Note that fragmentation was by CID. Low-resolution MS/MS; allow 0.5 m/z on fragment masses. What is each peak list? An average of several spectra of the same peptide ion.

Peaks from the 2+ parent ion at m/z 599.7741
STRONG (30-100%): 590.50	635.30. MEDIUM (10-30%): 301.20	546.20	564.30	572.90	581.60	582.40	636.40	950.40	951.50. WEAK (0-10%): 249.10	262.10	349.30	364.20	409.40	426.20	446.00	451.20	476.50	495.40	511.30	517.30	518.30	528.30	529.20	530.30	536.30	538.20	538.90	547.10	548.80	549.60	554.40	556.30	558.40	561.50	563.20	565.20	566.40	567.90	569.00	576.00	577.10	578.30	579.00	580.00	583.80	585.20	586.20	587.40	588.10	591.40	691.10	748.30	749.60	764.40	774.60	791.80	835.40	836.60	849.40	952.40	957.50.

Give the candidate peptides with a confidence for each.
TM(ox)DSIPEFSR (0.99)

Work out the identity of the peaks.
262.10 (y2+), 538.20 (y4+), 635.30 (y5+), 748.30 (y6+), 835.40 (y7+), 950.40 (y8+), 249.10 (b2+), 364.20 (b3+), 451.20 (b4+), 564.30 (b5+), 546.20 (b5-H2O+), 590.50 (prec-H2O++), 547.10 (b5-H2O+ isotope), 565.20 (b5+ isotope), 636.40 (y5+ isotope), 836.60 (y7+ isotope), 951.50 (y8+ isotope)

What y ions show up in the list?
y2, y4, y5, y6, y7 and y8.

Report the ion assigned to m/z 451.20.
mz=451.20; ion=b4+; description=the first 4 residues (TMDS), charge 1+

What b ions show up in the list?
b2, b3, b4 and b5.